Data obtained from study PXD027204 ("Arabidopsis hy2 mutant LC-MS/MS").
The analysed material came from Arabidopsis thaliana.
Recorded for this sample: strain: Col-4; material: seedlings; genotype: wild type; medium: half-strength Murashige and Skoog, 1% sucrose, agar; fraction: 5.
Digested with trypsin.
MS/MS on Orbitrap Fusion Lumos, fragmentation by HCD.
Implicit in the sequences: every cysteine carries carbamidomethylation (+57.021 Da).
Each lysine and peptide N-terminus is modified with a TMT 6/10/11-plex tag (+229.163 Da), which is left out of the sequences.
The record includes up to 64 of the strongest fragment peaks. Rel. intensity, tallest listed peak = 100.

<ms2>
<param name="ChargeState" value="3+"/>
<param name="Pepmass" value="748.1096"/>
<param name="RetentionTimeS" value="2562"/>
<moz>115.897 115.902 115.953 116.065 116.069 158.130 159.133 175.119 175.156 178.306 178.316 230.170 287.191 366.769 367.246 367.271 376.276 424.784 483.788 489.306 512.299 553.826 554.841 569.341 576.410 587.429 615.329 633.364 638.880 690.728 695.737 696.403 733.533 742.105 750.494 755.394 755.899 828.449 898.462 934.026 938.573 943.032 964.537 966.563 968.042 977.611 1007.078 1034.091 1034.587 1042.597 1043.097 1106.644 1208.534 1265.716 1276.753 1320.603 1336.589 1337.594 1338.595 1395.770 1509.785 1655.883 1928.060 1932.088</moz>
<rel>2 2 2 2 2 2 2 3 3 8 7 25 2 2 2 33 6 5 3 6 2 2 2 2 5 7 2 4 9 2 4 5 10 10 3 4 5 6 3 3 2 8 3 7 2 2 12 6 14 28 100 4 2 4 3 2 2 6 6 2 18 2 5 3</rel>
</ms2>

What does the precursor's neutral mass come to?
With 1.00728 as the proton mass, (m/z − 1.00728) × 3 = 2241.307 Da.

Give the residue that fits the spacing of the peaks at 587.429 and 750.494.
For a gap of 163.065, the match is tyrosine (Y), with residue mass 163.063.

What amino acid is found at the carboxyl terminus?
Lysine, K.

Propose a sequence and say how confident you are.
KYSEGLEEDKK
Chance of being right: 99%

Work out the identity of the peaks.
m/z 376.276: y1
m/z 733.533: y2
m/z 367.271: y2 2+
m/z 424.784: y3 2+
m/z 977.611: y4
m/z 489.306: y4 2+
m/z 1106.644: y5
m/z 553.826: y5 2+
m/z 1276.753: y7
m/z 638.880: y7 2+
m/z 1655.883: y10
m/z 828.449: y10 2+
m/z 587.429: b1
m/z 750.494: b2
m/z 966.563: b4
m/z 483.788: b4 2+
m/z 512.299: b5 2+
m/z 1265.716: b7
m/z 633.364: b7 2+
m/z 1509.785: b9
m/z 755.394: b9 2+
m/z 934.026: b10 2+
m/z 938.573: a4
m/z 742.105: precursor-H2O 3+
m/z 230.170: tag ion
m/z 755.899: b9 2+ iso1
Probably co-isolated: GPSGSPWYGSDR (2+), giving y1 175.119, b5 615.329, b7 898.462, y11 1208.534, b11 1320.603